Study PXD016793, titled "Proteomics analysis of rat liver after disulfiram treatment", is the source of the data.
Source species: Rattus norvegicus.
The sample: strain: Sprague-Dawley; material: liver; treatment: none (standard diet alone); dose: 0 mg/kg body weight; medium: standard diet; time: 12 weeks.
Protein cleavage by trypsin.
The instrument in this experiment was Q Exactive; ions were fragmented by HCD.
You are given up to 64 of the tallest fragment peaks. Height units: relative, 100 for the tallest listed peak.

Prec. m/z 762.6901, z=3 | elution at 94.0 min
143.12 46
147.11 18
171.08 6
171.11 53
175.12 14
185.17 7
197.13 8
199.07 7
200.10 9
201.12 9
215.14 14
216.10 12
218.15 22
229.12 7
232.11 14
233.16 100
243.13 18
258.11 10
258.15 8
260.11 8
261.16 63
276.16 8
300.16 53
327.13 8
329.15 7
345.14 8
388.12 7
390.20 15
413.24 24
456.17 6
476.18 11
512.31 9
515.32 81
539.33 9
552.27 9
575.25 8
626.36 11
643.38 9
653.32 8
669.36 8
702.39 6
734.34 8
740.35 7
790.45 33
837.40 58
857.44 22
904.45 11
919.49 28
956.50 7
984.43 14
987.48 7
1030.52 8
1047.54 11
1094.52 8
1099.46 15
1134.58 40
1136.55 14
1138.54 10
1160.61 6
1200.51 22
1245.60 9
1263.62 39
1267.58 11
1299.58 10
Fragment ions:
147.11: y1
276.16: y2
552.27: y4
653.32: y5
740.35: y6
837.40: y7
984.43: y8
1099.46: y9
1200.51: y10
1299.58: y11
171.11: b2
300.16: b3
413.24: b4
512.31: b5
987.48: b9
258.15: y2-H2O
143.12: a2
329.15: AQE internal
476.18: AQEM[+15.9949] internal
Potential peptides: {"AVEIVAQEM[+15.9949]VTDM[+15.9949]PSTFEEK": 0.99}
Modifications: oxidation on M9 and oxidation on M13 | Elemental formula: C97H156N22O37S2 | Calculated mass: 2285.0443 Da | Precursor error: +1.8 ppm | Explained intensity: 33% | Residues whose order the peaks leave open: A1-V2, A6-M9, F17-E18
Looks chimeric with: FLESQEFQPSIAK (2+, m/z 762.39): y2 218.15, b2 261.16, b3 390.20, y5 515.32, y6 643.38, b6 734.34, y7 790.45, y8 919.49, y10 1134.58, y11 1263.62